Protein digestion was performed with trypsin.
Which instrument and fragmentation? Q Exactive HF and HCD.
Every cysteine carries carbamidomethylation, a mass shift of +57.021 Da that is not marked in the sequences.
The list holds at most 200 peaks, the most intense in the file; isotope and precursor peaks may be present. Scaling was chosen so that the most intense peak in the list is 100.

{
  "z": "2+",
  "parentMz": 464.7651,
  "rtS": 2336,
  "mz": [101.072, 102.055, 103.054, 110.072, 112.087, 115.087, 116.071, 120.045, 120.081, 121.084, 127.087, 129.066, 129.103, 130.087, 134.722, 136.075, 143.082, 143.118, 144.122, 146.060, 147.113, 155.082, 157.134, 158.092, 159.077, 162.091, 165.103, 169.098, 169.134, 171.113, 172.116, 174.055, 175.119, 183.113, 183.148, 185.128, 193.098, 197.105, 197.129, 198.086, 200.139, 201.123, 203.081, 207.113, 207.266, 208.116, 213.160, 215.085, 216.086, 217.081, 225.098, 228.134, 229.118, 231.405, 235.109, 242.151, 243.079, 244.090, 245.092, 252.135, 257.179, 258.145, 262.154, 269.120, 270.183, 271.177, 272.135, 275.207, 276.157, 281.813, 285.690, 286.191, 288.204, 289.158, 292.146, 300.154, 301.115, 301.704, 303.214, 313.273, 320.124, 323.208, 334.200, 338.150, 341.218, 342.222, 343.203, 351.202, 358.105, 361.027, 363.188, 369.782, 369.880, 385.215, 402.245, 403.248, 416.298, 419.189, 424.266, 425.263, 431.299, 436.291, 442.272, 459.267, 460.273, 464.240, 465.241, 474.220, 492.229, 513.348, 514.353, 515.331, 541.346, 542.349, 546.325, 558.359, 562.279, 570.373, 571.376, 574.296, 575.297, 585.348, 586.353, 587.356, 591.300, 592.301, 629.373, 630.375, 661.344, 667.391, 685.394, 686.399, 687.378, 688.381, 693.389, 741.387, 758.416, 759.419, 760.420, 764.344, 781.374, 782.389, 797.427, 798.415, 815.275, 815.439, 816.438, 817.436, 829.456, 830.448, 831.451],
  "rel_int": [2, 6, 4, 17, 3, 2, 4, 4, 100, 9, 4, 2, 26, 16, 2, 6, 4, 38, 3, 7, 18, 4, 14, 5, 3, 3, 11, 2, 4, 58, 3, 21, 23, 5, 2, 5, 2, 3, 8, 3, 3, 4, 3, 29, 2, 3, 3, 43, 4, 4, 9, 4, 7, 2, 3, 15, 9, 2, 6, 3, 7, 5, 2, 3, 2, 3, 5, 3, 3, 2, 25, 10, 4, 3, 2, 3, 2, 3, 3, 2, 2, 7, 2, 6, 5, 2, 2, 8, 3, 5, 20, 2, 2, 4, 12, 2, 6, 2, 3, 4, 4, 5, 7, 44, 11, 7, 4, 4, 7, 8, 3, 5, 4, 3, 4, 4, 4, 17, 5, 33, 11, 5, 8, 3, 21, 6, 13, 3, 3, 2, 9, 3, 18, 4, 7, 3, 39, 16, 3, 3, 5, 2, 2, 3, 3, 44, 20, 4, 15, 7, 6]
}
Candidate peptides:
1. IGENINIR [almost certain, 98%]
Chemical formula: C39H69N13O13 | Intensity explained: 26% | Cleavages seen: 7 of 7
Peaks accounted for:
102.06 → imm. E
112.09 → imm. R-NH3
143.12 → a2
144.12 → a2 isotope
158.09 → y1-NH3
171.11 → b2
172.12 → b2 isotope
175.12 → y1
271.18 → y2-NH3
288.20 → y2
300.15 → b3
301.12 → int(GEN)
341.22 → int(INI)
342.22 → int(INI) isotope
402.25 → y3
403.25 → y3 isotope
515.33 → y4
629.37 → y5
630.38 → y5 isotope
741.39 → y6-NH3
758.42 → y6
759.42 → y6 isotope
760.42 → y6 2nd isotope
797.43 → y7-H2O
798.42 → y7-NH3
815.44 → y7
816.44 → y7 isotope
817.44 → y7 2nd isotope